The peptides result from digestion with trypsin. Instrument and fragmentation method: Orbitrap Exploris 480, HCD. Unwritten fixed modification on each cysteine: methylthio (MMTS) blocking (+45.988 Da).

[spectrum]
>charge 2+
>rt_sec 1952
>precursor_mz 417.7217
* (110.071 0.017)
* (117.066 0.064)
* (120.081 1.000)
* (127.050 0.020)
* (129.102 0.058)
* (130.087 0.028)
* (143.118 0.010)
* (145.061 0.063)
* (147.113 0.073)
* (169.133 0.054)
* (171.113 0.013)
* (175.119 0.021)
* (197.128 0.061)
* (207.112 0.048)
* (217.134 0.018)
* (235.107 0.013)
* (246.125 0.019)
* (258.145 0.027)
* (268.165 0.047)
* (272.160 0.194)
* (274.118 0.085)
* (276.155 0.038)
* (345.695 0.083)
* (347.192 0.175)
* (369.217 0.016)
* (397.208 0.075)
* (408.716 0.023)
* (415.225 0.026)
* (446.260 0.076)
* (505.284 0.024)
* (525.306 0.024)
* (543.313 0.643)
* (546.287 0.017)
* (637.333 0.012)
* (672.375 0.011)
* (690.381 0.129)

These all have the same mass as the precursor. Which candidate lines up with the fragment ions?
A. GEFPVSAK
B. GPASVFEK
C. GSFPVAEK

Chosen: C (GSFPVAEK).

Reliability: almost certain
Fragment matches:
Imm-F 120.081
y5 543.313
y5(2+) 272.160
y3 347.192
y6 690.381
b3-H2O 274.118
y6(2+) 345.695
y4 446.260
int PVAE 397.208
y1 147.113
a2 117.066
b2 145.061
int PV 197.128
y1-H2O 129.102
int PV-CO 169.133
int SF-CO 207.112
int PVA 268.165
y2 276.155
y1-NH3 130.087
y2-H2O 258.145
y5-H2O 525.306
precursor-H2O(2+) 408.716
b2-H2O 127.050
int VA 171.113
int SF 235.107
y6-H2O 672.375
int VA-CO 143.118